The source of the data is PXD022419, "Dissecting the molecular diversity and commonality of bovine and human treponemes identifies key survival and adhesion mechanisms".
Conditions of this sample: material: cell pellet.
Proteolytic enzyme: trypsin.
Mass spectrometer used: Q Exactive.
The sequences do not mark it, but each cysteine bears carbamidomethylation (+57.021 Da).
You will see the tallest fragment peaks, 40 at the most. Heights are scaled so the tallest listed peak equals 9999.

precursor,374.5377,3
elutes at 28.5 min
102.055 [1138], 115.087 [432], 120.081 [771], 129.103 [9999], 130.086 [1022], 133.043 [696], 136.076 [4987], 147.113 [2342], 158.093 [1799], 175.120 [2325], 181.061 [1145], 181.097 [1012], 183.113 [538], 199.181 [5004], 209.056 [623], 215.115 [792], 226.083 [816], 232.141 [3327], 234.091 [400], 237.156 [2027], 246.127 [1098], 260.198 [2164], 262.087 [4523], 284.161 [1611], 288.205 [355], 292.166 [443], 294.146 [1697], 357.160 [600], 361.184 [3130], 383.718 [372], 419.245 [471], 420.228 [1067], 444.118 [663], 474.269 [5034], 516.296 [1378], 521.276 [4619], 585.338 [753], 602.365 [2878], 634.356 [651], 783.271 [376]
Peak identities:
* 175.120 = y1
* 232.141 = y2
* 361.184 = y3
* 181.097 = y3++
* 474.269 = y4
* 602.365 = y5
* 158.093 = y1-NH3
* 215.115 = y2-NH3
* 585.338 = y5-NH3
* 226.083 = b2-H2O
* 102.055 = a1
* 136.076 = immonium Y
Leading candidate: ENIYKLEGR (confident)
Formula: C49H80N14O16 | Cleavages seen: 5 of 8 | Protein match: Xanthine permease (HMPREF9195_00174, A0AA87NTC7) | Position in protein: 6-14 | Observed mass: 1120.591 Da